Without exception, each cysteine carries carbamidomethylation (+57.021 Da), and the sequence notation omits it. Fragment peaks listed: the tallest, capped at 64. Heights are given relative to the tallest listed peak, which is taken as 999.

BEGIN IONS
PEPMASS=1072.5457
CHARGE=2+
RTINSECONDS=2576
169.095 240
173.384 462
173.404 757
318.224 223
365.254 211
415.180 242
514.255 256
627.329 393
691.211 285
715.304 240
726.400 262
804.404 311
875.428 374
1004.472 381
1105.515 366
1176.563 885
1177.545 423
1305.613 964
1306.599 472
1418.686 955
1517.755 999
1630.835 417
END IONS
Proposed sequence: Q(+0.98)GLDVIVIEATEATAQAGSNR
Probability correct: 90%
Lower-ranked matches: none found
PTMs: deamidation on Q1; Calculated mass: 2143.0757 Da; Mass error: +0.5 ppm; Cleavages seen: 10 of 20; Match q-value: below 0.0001; Protein match: 3-hydroxybutyryl-CoA dehydrogenase (fadB21, A0A0D8FYK9); Protein's organism: Ferrimicrobium acidiphilum; Measured neutral mass: 2143.077 Da
Ions assigned: b4 415.18, b5 514.26, b6 627.33, b7 726.40, y8 804.40, y9 875.43, y10 1004.47, y11 1105.52, y12 1176.56, y13 1305.61, y14 1418.69, y15 1517.76, y16 1630.84

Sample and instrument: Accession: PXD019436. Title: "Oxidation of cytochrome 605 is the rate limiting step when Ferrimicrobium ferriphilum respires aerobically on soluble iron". Derived from Ferrimicrobium acidiphilum DSM 19497. Sample conditions: run type: fraction series; strain: DSM 19497; material: cells; fraction: basic reverse phase fraction 08. Protease used: trypsin. The mass spectrometer used was Orbitrap Fusion, with HCD as the fragmentation method.